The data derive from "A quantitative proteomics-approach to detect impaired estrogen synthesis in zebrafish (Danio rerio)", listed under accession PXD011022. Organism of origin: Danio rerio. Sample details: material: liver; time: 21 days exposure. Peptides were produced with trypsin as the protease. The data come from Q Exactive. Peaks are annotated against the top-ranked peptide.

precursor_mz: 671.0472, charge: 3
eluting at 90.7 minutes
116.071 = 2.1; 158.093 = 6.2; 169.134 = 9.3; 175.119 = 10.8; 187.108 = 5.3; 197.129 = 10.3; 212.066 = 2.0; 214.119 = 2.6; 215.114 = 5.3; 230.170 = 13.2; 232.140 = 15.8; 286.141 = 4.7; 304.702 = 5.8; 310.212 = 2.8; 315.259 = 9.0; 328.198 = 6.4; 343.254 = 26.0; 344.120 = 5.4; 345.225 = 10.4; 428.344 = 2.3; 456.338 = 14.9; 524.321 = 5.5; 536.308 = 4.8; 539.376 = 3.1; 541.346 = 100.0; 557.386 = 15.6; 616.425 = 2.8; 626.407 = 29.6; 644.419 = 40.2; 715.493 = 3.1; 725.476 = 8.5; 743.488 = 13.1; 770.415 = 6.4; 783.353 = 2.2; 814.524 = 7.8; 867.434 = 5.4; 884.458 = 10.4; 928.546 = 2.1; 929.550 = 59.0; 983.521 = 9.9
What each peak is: 158.093 is y1-17 | 169.134 is internal PV-28 | 175.119 is y1 | 187.108 is internal SV | 197.129 is internal PV | 214.119 is internal VN | 215.114 is y2-17 | 230.170 is intact tag | 232.140 is y2 | 286.141 is internal VAD | 310.212 is internal PVI | 315.259 is a1 | 328.198 is y3-17 | 343.254 is b1 | 344.120 is internal NND | 345.225 is y3 | 428.344 is a2 | 456.338 is b2 | 524.321 is y5-17 | 539.376 is b3-18 | 541.346 is y5 | 557.386 is b3 | 616.425 is a4 | 626.407 is b4-18 | 644.419 is b4 | 715.493 is a5 | 725.476 is b5-18 | 743.488 is b5 | 770.415 is y7 | 814.524 is b6 | 867.434 is y8-17 | 884.458 is y8 | 929.550 is b7 | 983.521 is y9
ID: [TMT6plex]-LITSVADVVNNDPVIGR (confidence 99%)
Chemical formula: C85[13C]4H152N23[15N]O28 | Precursor mass error: -5.7 ppm | Matched intensity: 96% | Cleavages seen: 14 of 16 | Organism: Danio rerio | Precursor neutral mass: 2010.120 Da